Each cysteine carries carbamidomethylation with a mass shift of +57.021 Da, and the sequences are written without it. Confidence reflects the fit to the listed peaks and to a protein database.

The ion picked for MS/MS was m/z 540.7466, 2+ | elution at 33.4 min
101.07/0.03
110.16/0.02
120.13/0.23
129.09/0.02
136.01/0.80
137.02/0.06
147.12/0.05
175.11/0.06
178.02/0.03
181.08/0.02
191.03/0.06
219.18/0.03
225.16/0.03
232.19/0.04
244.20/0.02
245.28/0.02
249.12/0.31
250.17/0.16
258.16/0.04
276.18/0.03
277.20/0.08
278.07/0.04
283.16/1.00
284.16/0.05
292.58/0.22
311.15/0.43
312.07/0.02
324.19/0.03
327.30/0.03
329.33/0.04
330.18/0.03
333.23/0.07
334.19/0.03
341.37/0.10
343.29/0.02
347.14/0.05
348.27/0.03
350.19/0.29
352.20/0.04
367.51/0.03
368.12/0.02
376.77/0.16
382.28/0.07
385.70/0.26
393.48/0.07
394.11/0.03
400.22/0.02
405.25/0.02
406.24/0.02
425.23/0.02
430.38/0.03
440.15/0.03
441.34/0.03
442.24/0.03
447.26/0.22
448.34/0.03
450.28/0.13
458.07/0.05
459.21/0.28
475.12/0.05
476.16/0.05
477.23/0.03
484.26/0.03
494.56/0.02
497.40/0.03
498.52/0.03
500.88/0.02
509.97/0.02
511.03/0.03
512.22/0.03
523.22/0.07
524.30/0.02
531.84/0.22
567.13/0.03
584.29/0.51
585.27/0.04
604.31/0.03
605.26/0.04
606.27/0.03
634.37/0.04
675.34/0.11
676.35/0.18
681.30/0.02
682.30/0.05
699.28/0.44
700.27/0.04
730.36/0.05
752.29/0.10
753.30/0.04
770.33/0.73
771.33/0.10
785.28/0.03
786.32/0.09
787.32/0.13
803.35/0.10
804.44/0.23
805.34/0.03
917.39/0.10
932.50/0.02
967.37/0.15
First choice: YFADHNTGR - secure, 99%
Mods: none | Molecular formula: C47H65N15O15 | Theoretical neutral mass: 1079.4785 Da | Cleavages seen: 8 of 8 | Residues the ladder does not order: none
Ion assignments: 175.11 -> y1, 232.19 -> y2, 333.23 -> y3, 447.26 -> y4, 584.29 -> y5, 292.58 -> y5^2, 699.28 -> y6, 350.19 -> y6^2, 770.33 -> y7, 385.70 -> y7^2, 917.39 -> y8, 459.21 -> y8^2, 311.15 -> b2, 382.28 -> b3, 634.37 -> b5, 681.30 -> y6-H2O, 682.30 -> y6-NH3, 341.37 -> y6-H2O^2, 752.29 -> y7-H2O, 376.77 -> y7-H2O^2, 450.28 -> y8-H2O^2, 730.36 -> b6-H2O, 283.16 -> a2, 531.84 -> precursor-H2O^2, 110.16 -> immonium H, 120.13 -> immonium F, 448.34 -> y4 M+1, 585.27 -> y5 M+1, 700.27 -> y6 M+1, 771.33 -> y7 M+1

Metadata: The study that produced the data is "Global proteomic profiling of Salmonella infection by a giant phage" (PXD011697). The biological material was derived from Salmonella phage SPN3US. The sample: material: cells; medium: M9CA medium with glucose. Proteolysis was carried out with trypsin. Spectra from Orbitrap Fusion Lumos. Fragment tolerance: 0.5 m/z.